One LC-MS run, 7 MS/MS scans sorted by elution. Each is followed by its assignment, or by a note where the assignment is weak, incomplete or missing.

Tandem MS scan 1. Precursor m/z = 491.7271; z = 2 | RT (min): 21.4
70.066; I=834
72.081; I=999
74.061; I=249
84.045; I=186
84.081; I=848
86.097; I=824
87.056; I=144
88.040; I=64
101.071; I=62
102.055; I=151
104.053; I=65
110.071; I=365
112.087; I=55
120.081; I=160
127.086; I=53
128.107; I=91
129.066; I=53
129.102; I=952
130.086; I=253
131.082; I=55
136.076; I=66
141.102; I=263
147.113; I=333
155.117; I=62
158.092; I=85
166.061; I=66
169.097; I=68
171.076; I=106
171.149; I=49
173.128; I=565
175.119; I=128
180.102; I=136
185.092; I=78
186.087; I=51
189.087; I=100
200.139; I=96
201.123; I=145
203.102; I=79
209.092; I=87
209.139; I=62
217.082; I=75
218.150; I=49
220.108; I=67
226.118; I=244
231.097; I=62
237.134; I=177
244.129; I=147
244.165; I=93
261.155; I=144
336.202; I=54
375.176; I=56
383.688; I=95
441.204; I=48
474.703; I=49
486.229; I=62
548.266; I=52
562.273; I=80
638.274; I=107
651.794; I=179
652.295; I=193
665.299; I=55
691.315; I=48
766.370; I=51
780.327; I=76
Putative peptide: TDKDDFNK (confidence 85%)
Bonds covered: 5 of 7
Observed mass: 981.440 Da
Peptide ends: one end was not made by the enzyme
Peak annotations: 147.113 -> y1 | 261.155 -> y2 | 638.274 -> y5 | 766.370 -> y6 | 383.688 -> y6(2+) | 441.204 -> y7(2+) | 217.082 -> b2 | 129.102 -> y1-18 | 130.086 -> y1-17 | 244.129 -> y2-17 | 375.176 -> y6-17(2+) | 74.061 -> a1 | 189.087 -> a2 | 84.081 -> imm(K-17) | 87.056 -> imm(N) | 88.040 -> imm(D) | 120.081 -> imm(F)

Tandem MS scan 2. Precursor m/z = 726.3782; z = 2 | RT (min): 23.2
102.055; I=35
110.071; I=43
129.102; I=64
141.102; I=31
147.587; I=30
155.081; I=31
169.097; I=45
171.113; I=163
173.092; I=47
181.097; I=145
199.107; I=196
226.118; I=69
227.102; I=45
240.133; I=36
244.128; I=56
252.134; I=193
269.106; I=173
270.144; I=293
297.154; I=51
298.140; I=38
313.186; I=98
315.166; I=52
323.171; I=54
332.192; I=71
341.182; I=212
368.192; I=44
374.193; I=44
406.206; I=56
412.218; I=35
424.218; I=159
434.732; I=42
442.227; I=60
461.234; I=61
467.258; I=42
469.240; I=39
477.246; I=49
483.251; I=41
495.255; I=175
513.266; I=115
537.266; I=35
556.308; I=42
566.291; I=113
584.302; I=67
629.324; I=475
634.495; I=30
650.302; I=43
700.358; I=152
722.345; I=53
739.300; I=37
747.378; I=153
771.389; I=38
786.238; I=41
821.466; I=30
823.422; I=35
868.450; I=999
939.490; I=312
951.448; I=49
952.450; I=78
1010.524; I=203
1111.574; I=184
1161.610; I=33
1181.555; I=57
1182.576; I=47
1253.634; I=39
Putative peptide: PTAATAAPAAPAEGGAK (confidence 90%)
Bonds covered: 11 of 16
Observed mass: 1450.742 Da
Peak annotations: 332.192 -> y4 | 461.234 -> y5 | 629.324 -> y7 | 700.358 -> y8 | 771.389 -> y9 | 868.450 -> y10 | 434.732 -> y10(2+) | 939.490 -> y11 | 1010.524 -> y12 | 1111.574 -> y13 | 1253.634 -> y15 | 199.107 -> b2 | 270.144 -> b3 | 341.182 -> b4 | 442.227 -> b5 | 513.266 -> b6 | 584.302 -> b7 | 823.422 -> b10 | 129.102 -> y1-18 | 315.166 -> y4-17 | 181.097 -> b2-18 | 252.134 -> b3-18 | 323.171 -> b4-18 | 424.218 -> b5-18 | 495.255 -> b6-18 | 566.291 -> b7-18 | 171.113 -> a2 | 313.186 -> a4 | 556.308 -> a7 | 141.102 -> AP-28 internal | 155.081 -> TA-18 internal | 169.097 -> AP internal | 173.092 -> TA internal | 226.118 -> TAA-18 internal | 240.133 -> AAP internal | 244.128 -> TAA internal | 298.140 -> PAE internal | 537.266 -> PAAPAE internal | 102.055 -> imm(E)

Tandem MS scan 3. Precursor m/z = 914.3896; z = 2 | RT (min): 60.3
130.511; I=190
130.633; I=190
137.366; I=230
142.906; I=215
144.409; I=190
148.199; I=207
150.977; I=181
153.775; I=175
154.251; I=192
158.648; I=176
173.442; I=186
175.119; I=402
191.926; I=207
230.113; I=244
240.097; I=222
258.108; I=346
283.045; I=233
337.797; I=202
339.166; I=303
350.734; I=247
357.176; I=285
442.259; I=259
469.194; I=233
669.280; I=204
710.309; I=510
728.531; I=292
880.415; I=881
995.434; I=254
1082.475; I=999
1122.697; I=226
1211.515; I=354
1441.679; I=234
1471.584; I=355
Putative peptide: QEVEMESN(deam)GLYQEDR (confidence 99%)
Bonds covered: 8 of 14
Observed mass: 1826.765 Da
Peak annotations: 175.119 -> y1 | 710.309 -> y5 | 880.415 -> y7 | 995.434 -> y8 | 1082.475 -> y9 | 1211.515 -> y10 | 258.108 -> b2 | 357.176 -> b3 | 240.097 -> b2-18 | 339.166 -> b3-18 | 469.194 -> b4-17 | 230.113 -> a2

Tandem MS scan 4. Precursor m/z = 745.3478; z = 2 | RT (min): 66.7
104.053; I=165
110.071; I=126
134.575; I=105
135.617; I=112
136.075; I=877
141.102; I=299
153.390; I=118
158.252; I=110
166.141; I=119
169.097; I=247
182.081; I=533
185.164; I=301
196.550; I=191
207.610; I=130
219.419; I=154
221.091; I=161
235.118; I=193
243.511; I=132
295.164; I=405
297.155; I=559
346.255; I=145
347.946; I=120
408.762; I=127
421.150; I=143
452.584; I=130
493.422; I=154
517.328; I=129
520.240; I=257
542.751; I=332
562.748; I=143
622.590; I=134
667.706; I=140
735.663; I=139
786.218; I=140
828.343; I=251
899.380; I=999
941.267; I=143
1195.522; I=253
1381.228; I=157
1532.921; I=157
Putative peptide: YGMNPHQAPAQLY (confidence 80%)
Observed mass: 1488.681 Da
Peak annotations: 182.081 -> y1 | 295.164 -> y2 | 221.091 -> b2 | 828.343 -> b7 | 899.380 -> b8 | 1195.522 -> b11 | 141.102 -> AP-28 internal | 169.097 -> AP internal | 235.118 -> PH internal | 297.155 -> QAP internal | 104.053 -> imm(M) | 110.071 -> imm(H) | 136.075 -> imm(Y)

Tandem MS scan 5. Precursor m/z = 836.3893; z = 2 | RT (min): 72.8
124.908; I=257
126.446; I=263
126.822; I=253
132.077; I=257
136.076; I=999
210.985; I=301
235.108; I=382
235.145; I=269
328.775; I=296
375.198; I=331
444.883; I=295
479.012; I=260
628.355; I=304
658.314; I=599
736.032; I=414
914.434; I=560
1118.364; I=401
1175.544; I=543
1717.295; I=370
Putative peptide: YAYVNFQQPADAER (confidence 90%)
Bonds covered: 5 of 13
Observed mass: 1670.764 Da
Peptide ends: one end was not made by the enzyme
Peak annotations: 375.198 -> y3 | 658.314 -> y6 | 914.434 -> y8 | 1175.544 -> y10 | 235.108 -> b2 | 136.076 -> imm(Y)

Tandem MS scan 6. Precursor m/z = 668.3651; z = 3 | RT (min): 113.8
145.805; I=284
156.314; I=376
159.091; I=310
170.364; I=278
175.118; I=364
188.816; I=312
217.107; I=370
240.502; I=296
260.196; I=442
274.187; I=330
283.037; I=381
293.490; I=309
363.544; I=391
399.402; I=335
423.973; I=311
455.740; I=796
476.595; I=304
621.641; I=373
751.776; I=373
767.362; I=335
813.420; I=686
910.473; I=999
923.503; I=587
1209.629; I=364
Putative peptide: PLVIEEIEVAPPQANEVR (confidence 90%)
Bonds covered: 6 of 17
Observed mass: 2002.073 Da
Peak annotations: 175.118 -> y1 | 274.187 -> y2 | 813.420 -> y7 | 910.473 -> y8 | 455.740 -> y8(2+) | 1209.629 -> y11 | 923.503 -> b8

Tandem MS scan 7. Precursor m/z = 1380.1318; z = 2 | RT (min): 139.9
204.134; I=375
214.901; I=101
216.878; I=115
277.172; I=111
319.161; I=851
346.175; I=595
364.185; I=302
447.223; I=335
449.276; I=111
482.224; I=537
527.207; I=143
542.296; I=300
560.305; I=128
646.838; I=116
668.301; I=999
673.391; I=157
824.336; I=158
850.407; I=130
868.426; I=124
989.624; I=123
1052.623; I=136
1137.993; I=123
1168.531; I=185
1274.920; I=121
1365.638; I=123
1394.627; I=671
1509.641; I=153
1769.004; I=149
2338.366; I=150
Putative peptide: LSYITLDTDDIDPEGNETVWYN(deam)GK (confidence 90%)
Bonds covered: 9 of 23
Observed mass: 2758.249 Da
Peak annotations: 204.134 -> y2 | 319.161 -> y3 | 482.224 -> y4 | 668.301 -> y5 | 868.426 -> y7 | 1168.531 -> y10 | 1394.627 -> y12 | 1509.641 -> y13 | 364.185 -> b3 | 1365.638 -> b12 | 850.407 -> y7-18 | 346.175 -> b3-18 | 560.305 -> b5-18 | 673.391 -> b6-18 | 527.207 -> PEGNE internal

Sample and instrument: The sample originates from Sparus aurata. Sample details: material: liver; trial: overcrowding; time: 54 days. The digestion used trypsin. Acquisition was done on Q Exactive.